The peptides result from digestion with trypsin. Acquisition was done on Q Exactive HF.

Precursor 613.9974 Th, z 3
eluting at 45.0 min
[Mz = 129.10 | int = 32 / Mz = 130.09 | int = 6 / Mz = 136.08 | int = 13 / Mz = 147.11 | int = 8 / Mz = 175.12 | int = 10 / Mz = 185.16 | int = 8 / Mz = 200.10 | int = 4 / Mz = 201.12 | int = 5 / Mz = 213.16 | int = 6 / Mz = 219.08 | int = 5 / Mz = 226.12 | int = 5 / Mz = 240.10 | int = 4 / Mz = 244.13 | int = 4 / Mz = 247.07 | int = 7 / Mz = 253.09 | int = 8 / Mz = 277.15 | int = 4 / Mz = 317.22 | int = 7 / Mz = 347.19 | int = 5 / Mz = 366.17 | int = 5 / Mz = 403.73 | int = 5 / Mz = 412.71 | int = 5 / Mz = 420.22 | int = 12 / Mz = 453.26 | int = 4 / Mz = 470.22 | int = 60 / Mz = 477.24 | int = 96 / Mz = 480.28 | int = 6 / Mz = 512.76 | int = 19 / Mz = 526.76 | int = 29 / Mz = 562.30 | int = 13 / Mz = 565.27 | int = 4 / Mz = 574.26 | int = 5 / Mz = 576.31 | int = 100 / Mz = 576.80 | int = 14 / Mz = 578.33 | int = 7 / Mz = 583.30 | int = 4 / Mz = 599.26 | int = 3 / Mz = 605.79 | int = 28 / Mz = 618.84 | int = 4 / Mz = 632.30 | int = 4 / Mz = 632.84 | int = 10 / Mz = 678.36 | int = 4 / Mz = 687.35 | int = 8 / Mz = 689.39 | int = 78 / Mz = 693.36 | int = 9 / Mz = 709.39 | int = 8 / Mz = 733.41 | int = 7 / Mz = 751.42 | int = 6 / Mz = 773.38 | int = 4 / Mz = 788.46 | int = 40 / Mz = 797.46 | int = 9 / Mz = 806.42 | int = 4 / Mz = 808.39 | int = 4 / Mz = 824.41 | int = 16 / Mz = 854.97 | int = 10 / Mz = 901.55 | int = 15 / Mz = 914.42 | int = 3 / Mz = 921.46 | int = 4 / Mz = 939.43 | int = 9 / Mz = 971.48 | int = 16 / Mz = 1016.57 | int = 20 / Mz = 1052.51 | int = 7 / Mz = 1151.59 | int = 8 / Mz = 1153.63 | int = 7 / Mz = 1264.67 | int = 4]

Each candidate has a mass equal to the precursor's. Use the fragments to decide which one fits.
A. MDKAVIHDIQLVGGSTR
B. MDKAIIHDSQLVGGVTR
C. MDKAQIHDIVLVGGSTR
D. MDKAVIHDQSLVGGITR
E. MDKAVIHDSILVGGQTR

Answer C: MDKAQIHDIVLVGGSTR. Match counts for b and y ions: 12 for A, 5 for B, 24 for C, 5 for D and 5 for E.

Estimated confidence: 0.99
Identified fragments: y1+ = 175.12, y4+ = 420.22, y5+ = 477.24, y6+ = 576.31, y7+ = 689.39, y8+ = 788.46, y9+ = 901.55, y10+ = 1016.57, y11+ = 1153.63, y14++ = 733.41, y15++ = 797.46, y16++ = 854.97, b2+ = 247.07, b5+ = 574.26, b6+ = 687.35, b7+ = 824.41, b7++ = 412.71, b8+ = 939.43, b8++ = 470.22, b9+ = 1052.51, b9++ = 526.76, b10+ = 1151.59, b11+ = 1264.67, b11++ = 632.84, a2+ = 219.08, int IV-CO = 185.16, int AQ = 200.10, int IV = 213.16, int DK = 244.13, int HD = 253.09, int IHD = 366.17